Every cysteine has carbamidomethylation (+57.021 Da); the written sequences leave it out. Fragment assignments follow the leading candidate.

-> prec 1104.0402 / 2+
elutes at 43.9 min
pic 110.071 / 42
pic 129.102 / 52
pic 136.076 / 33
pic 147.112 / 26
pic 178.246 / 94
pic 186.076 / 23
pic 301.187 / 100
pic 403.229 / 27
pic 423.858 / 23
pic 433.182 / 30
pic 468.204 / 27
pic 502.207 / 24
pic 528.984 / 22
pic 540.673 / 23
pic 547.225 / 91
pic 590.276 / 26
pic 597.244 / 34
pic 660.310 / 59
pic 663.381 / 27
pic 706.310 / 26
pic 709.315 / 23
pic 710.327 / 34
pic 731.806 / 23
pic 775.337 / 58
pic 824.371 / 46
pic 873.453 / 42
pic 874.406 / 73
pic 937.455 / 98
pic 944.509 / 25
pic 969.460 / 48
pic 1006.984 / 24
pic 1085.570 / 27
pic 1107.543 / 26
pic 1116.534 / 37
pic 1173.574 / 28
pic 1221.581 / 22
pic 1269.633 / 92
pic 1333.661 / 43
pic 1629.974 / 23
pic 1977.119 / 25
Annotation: 110.071 [imm. H] | 129.102 [y1-H2O] | 147.112 [y1] | 301.187 [y3] | 468.204 [b4] | 597.244 [b5] | 710.327 [b6] | 824.371 [b7] | 873.453 [y9] | 937.455 [b8] | 1269.633 [y13]
Candidate sequences:
* CGLHEINLPPMAPGSSIMPGK with an M+1 precursor | probable
Molecular formula: C95H156N26O28S3
Share of listed intensity explained: 36%
Bonds covered: 8 of 20
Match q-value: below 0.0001
Measured neutral mass: 2206.066 Da (M+1 peak)

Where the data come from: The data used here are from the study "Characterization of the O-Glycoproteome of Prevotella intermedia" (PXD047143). The origin of the sample is Prevotella intermedia ATCC 25611 = DSM 20706. Experimental condition: strain: ATCC 25611. Proteolytic enzyme: trypsin. Measurements were performed with Orbitrap Fusion Lumos as the instrument.